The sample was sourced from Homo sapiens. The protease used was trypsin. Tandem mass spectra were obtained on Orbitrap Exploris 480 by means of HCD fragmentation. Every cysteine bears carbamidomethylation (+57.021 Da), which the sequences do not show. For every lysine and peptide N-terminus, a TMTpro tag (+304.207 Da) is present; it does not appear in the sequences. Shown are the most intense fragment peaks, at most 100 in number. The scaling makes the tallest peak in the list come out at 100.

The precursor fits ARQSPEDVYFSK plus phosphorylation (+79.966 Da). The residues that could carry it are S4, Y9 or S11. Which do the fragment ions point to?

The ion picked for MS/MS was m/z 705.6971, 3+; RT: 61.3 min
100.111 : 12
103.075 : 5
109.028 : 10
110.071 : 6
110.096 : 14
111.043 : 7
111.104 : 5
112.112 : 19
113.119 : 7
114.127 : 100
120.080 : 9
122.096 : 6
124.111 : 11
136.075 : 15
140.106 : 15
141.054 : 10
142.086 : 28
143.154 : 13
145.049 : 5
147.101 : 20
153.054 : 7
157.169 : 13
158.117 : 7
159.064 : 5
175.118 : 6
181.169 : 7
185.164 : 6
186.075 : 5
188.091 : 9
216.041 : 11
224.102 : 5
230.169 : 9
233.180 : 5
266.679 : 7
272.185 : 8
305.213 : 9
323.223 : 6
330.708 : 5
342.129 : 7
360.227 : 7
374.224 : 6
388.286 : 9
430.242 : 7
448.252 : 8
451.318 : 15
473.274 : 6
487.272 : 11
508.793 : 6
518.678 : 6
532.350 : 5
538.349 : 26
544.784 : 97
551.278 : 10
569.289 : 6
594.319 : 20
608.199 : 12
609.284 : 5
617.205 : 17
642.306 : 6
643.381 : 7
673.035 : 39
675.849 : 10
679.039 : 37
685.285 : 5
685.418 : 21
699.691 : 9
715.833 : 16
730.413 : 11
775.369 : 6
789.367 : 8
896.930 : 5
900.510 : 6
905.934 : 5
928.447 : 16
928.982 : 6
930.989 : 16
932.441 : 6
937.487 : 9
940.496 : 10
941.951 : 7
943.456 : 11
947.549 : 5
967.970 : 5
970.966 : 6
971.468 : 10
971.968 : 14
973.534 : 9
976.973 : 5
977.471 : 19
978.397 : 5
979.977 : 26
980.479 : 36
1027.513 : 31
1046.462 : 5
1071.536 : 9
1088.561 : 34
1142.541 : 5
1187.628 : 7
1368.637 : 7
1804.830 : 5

There is a fit between y2 at 538.349, y3 at 685.418 and b9²⁺ at 715.833 and Y9, and none between y2 at 538.349, y3 at 685.418 and b9²⁺ at 715.833 and S11. The site that agrees with b7²⁺ at 544.784, y5 at 1027.513 and b7 at 1088.561 is Y9 and not S4. Answer: Y9 (ARQSPEDVY[+79.9663]FSK).

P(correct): 99%
Fragment matches:
120.080 → Imm-F
136.075 → Imm-Y
216.041 → Imm-Y(ph)
266.679 → b2²⁺
305.213 → intact tag
330.708 → b3²⁺
342.129 → int PED
374.224 → b4²⁺
451.318 → y1
487.272 → b6²⁺
532.350 → b2
538.349 → y2
544.784 → b7²⁺
594.319 → b8²⁺
643.381 → b3-NH3
673.035 → precursor-H3PO4³⁺
685.418 → y3
699.691 → precursor-H2O³⁺
715.833 → b9²⁺
730.413 → b4-NH3
789.367 → b10²⁺
928.447 → y4
973.534 → b6
1027.513 → y5
1071.536 → b7-NH3
1088.561 → b7
1142.541 → y6
1187.628 → b8
1368.637 → y8